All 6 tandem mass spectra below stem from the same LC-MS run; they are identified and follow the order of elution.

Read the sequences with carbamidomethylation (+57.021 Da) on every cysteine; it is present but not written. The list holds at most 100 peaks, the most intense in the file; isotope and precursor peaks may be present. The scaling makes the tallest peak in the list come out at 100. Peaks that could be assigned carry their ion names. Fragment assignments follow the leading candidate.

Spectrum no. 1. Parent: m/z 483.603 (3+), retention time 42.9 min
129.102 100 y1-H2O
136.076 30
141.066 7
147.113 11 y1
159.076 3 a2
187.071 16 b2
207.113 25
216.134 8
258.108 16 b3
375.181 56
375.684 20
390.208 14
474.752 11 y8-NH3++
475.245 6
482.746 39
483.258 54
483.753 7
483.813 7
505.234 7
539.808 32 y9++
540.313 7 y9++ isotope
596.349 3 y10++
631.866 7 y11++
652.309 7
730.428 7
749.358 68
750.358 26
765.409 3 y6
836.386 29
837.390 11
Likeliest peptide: ADALITVSHHTRK
Confidence: highly likely, 90%
Could also be: nothing close
Molecular formula: C62H105N21O19 | Calculated monoisotopic mass: 1447.7896 Da | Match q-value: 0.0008

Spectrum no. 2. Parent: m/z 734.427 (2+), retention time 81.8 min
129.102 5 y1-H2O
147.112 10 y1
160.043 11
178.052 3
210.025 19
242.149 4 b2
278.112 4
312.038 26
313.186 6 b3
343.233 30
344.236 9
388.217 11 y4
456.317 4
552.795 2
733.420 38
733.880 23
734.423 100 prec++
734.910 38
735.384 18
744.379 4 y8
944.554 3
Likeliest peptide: IQAAIVKGDIAPGSK
Confidence: highly likely, 90%
Could also be: nothing close
Molecular formula: C65H114N18O20 | Calculated monoisotopic mass: 1466.8457 Da | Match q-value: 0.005

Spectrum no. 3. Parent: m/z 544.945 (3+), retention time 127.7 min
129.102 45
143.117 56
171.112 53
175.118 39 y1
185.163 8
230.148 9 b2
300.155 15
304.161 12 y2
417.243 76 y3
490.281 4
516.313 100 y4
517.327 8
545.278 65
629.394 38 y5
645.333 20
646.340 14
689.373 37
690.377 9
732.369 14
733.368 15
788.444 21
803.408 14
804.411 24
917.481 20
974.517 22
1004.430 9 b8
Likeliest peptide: TKWTDEDQLVLER
Confidence: almost certain, 99%
Could also be: nothing close
Molecular formula: C71H113N19O25 | Calculated monoisotopic mass: 1631.8155 Da | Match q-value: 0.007

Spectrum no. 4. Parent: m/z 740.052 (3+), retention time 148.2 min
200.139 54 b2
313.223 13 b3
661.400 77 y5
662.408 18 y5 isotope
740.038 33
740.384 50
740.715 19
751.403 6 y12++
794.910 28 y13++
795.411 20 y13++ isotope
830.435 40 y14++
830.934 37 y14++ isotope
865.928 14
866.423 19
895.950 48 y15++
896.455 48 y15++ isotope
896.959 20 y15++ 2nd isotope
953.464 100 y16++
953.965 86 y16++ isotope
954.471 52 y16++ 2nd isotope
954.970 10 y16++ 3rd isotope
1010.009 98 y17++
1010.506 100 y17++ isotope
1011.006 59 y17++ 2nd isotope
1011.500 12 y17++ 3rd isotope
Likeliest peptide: AKIDMASPNMNLRDPILYR
Confidence: highly likely, 90%
Could also be: nothing close
Molecular formula: C96H160N28O28S2 | Calculated monoisotopic mass: 2217.1398 Da | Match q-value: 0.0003

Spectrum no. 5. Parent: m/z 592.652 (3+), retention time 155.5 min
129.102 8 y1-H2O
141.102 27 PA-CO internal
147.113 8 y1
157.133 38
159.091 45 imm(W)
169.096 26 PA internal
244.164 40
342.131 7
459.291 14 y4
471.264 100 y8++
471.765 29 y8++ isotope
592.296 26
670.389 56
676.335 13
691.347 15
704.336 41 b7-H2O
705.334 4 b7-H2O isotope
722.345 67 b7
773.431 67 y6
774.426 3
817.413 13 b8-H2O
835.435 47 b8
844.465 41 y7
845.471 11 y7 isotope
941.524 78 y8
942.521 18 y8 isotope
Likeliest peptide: TPHDVTALPAWQALQK
Confidence: highly likely, 90%
Could also be: nothing close
Molecular formula: C81H126N22O23 | Calculated monoisotopic mass: 1774.9366 Da | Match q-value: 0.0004

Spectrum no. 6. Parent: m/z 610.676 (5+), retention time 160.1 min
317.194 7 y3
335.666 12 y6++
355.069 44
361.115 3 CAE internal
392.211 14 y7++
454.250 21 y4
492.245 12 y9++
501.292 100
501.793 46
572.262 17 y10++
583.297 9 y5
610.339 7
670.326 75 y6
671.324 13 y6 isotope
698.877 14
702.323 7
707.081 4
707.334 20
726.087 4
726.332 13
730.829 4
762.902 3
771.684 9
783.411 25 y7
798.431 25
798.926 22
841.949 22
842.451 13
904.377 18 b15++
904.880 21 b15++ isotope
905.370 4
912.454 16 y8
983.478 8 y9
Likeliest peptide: MNTLFMHCRPGFEGEVCAEISEHAAR
Confidence: highly likely, 90%
Could also be: nothing close
Molecular formula: C128H197N39O40S4 | Calculated monoisotopic mass: 3048.3463 Da | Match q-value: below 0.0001

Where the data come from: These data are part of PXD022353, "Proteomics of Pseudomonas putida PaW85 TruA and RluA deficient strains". Species of origin: Pseudomonas putida KT2440. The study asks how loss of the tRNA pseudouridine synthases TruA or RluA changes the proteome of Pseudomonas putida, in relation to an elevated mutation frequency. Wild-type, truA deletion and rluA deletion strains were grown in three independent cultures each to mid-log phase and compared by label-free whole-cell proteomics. Recorded for this sample: strain: PaW85 (KT2440 isogenic); material: whole cells; genotype: truA deletion; medium: M9 glucose + casamino acids; time: mid-log phase. Cleavage enzyme: trypsin. The measurements were made on LTQ Orbitrap XL.